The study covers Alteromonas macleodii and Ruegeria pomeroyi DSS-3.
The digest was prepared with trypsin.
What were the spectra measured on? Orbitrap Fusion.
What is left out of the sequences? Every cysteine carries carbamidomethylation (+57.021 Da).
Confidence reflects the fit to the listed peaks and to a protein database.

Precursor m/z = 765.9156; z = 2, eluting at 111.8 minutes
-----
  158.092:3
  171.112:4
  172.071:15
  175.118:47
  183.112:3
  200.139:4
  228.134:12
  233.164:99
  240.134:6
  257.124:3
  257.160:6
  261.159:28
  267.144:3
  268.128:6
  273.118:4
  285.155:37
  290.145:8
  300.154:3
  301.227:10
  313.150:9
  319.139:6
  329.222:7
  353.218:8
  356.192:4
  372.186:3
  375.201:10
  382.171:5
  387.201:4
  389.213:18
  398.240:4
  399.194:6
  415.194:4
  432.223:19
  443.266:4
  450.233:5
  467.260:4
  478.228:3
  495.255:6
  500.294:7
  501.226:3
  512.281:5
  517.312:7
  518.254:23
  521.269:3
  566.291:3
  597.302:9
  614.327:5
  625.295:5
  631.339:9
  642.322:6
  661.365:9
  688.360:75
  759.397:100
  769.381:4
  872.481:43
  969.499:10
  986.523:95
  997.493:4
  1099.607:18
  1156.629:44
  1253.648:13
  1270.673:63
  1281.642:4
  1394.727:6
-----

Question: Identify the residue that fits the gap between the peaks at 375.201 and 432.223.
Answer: A gap of 57.022 fits glycine (G), residue mass 57.021.

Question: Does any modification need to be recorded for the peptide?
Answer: No.

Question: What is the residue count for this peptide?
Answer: Residue count: 14.

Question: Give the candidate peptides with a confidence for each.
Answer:
1) FINGLNLAGIEVDR: 99%

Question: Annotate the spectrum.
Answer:
158.092: y(1)-NH3
171.112: GL internal
172.071: NG internal
175.118: y(1)
200.139: IN-CO internal
228.134: IN internal
233.164: a(2)
261.159: b(2)
273.118: y(2)-NH3
285.155: ING internal
290.145: y(2)
300.154: GIE internal
356.192: NLAG internal
372.186: y(3)-NH3
375.201: b(3)
389.213: y(3)
398.240: INGL internal
399.194: NGLN internal
415.194: b(4)-NH3
432.223: b(4)
501.226: y(4)-NH3
518.254: y(4)
631.339: y(5)
642.322: b(6)-NH3
688.360: y(6)
759.397: y(7)
872.481: y(8)
969.499: y(9)-NH3
986.523: y(9)
1099.607: y(10)
1156.629: y(11)
1253.648: y(12)-NH3
1270.673: y(12)

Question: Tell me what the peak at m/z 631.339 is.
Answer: The m/z 631.339 peak is y(5), meaning the last 5 residues (IEVDR), charge 1+.